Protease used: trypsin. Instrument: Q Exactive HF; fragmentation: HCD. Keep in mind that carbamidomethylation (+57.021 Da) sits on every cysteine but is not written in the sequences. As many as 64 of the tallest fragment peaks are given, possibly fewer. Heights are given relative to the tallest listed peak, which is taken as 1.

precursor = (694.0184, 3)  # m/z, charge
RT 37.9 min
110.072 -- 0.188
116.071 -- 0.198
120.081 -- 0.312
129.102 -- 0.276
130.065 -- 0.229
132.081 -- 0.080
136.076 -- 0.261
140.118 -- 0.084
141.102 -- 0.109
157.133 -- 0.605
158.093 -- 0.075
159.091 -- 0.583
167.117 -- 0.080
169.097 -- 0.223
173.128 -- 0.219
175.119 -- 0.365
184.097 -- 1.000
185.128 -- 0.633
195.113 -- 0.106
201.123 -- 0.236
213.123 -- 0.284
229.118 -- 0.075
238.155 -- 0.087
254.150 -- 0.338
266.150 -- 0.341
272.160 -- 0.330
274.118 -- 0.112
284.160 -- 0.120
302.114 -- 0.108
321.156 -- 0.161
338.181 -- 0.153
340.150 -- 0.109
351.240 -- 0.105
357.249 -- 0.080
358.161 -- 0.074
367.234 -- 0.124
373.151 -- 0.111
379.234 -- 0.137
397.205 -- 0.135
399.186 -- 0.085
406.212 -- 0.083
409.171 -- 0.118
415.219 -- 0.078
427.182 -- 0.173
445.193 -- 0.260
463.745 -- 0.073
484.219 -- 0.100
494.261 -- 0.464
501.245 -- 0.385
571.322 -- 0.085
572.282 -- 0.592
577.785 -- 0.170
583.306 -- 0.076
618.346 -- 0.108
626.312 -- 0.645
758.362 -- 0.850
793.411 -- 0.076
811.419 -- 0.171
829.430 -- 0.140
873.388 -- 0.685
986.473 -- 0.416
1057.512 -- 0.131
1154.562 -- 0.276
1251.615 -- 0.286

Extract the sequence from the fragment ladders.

Precursor neutral mass is 2079.033 Da (m/z 694.0184, charge state 3+).

With water plus a proton (19.018) as the starting point, the y ladder from the C-terminus reads:
y1 175.119: +156.101 = R
y2 338.181: +163.062 = Y
y3 501.245: +163.064 = Y
y4 572.282: +71.037 = A
y5 758.362: +186.080 = W
y6 873.388: +115.026 = D
y7 986.473: +113.085 = L/I
y8 1057.512: +71.039 = A
y9 1154.562: +97.050 = P
y10 1251.615: +97.053 = P
From: last y ion; to: whole peptide (MH+); difference: 828.43 = an unassigned stretch

b ions: N-terminus first, starting mass one proton (1.007):
b2 185.128: +184.121 = a gap that fits A + L/I (order open)
b3 272.160: +87.032 = S
b? 829.430: +557.270 = an unassigned stretch

These singly charged ions give only part of the sequence: [184.121]S[557.270]PPALDWAYYR. Each L may be isoleucine.

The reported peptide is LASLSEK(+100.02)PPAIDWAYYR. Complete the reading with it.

Gap 184.121 -> LA (184.121)
Gap 557.270 -> LSEK(+100.02) (557.270)
Whole peptide: calculated 2079.031 Da, measured 2079.033.

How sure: 99%
Annotation: 175.119 is y(1) +R, 338.181 is y(2) +Y, 501.245 is y(3) +Y, 572.282 is y(4) +A, 758.362 is y(5) +W, 873.388 is y(6) +D, 986.473 is y(7) +I, 1057.512 is y(8) +A, 1154.562 is y(9) +P, 577.785 is y(9)(2+), 1251.615 is y(10) +P, 626.312 is y(10)(2+), 185.128 is b(2) +LA, 272.160 is b(3) +S, 829.430 is b(7), 415.219 is b(7)(2+), 463.745 is b(8)(2+) +P, 158.093 is y(1)-NH3, 321.156 is y(2)-NH3, 484.219 is y(3)-NH3, 167.117 is b(2)-H2O, 254.150 is b(3)-H2O, 367.234 is b(4)-H2O, 583.306 is b(6)-H2O, 811.419 is b(7)-H2O, 406.212 is b(7)-H2O(2+), 157.133 is a(2), 141.102 is PA-CO internal, 169.097 is PA internal, 173.128 is SL-CO internal, 195.113 is PP internal, 201.123 is SL internal, 229.118 is ID internal, 266.150 is PPA internal, 274.118 is DW-CO internal, 302.114 is DW internal, 340.150 is EK(+100.02)-H2O internal, 358.161 is EK(+100.02) internal, 373.151 is DWA internal, 379.234 is PPAI internal, 397.205 is PAID internal, 427.182 is SEK(+100.02)-H2O internal, 445.193 is SEK(+100.02) internal, 494.261 is K(+100.02)PPA internal, 136.076 is Y immonium, 159.091 is W immonium